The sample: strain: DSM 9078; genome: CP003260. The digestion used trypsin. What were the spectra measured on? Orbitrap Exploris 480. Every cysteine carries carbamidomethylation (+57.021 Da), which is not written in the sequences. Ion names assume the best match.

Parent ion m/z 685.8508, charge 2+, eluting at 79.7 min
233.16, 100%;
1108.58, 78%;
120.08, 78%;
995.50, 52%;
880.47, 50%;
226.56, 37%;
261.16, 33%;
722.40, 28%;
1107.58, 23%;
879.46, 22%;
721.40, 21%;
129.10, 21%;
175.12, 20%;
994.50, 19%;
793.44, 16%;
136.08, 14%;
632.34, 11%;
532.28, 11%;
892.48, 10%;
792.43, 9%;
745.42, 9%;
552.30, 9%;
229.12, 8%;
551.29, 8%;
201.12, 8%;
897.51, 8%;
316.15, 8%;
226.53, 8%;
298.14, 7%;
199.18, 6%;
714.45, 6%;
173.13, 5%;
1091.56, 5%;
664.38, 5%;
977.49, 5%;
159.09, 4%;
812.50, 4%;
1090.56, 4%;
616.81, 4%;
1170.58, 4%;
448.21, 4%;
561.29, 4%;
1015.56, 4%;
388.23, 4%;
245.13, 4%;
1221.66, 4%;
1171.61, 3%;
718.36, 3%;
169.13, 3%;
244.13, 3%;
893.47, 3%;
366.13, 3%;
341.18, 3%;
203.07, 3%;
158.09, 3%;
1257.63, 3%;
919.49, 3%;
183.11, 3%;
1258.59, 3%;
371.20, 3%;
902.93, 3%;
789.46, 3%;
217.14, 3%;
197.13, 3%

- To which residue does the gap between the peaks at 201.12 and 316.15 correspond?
  That is a gap of 115.03, so it matches aspartate (D) (residue mass 115.03).

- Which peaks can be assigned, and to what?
  175.12 → y1 +R
448.21 → y4 +SEG
561.29 → y5 +I
632.34 → y6 +A
745.42 → y7 +L
892.48 → y8 +F
1170.58 → y10 +DY
1257.63 → y11 +S
201.12 → b2 +LS
316.15 → b3 +D
158.09 → y1-NH3
183.11 → b2-H2O
298.14 → b3-H2O
173.13 → a2
366.13 → internal SDY
120.08 → F immonium
136.08 → Y immonium

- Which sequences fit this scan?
  LSDYFLAISEGR (prob. 99%)
Likely interfering peptide: FILDSAGLYNVR [z=2] - b2 261.16, y3 388.23, y4 551.29, y5 664.38, y6 721.40, y7 792.43, y8 879.46, y9 994.50, y10 1107.58